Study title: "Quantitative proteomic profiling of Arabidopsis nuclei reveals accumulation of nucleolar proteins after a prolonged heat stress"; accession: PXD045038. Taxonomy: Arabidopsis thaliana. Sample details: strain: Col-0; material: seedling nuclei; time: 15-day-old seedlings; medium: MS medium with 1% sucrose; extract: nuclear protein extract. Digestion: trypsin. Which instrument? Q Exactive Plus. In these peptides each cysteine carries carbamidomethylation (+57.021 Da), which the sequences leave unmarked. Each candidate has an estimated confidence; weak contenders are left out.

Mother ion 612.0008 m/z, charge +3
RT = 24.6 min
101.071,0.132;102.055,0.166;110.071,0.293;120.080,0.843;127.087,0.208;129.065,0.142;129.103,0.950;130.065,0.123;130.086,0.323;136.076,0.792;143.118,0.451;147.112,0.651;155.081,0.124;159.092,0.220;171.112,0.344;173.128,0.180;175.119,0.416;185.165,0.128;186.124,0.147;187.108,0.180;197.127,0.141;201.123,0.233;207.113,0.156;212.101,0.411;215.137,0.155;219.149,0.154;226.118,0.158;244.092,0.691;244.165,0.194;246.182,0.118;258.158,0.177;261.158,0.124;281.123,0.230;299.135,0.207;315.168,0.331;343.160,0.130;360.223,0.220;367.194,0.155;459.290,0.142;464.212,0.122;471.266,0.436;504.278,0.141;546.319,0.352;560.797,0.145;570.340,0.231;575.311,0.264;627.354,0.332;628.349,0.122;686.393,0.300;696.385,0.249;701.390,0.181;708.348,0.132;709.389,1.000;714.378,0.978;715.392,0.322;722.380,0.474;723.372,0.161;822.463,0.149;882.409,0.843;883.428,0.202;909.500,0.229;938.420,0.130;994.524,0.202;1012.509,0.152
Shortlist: {"RVTNVGSPNSIYSVNVK": "99%"}
Mods: none
Elemental formula: C79H132N24O26
Monoisotopic mass: 1832.9745 Da
Error: +3.3 ppm
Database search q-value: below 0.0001
Residues whose order the peaks leave open: R1-N4, P8-N9
Fragment ions:
- y1, 147.112
- y2, 246.182
- y3, 360.223
- y4, 459.290
- y5, 546.319
- y6, 709.389
- y7, 822.463
- y8, 909.500
- y10++, 560.797
- b4, 471.266
- b5, 570.340
- b6, 627.354
- b7, 714.378
- b10, 1012.509
- y1-H2O, 129.103
- y1-NH3, 130.086
- b2-NH3++, 120.080
- b7-H2O, 696.385
- b10-H2O, 994.524
- a7, 686.393
- internal VT-CO, 173.128
- internal SV, 187.108
- internal VT, 201.123
- internal PN, 212.101
- internal SPN-H2O, 281.123
- internal SPN, 299.135
- internal YSVN, 464.212
- Imm-Y, 136.076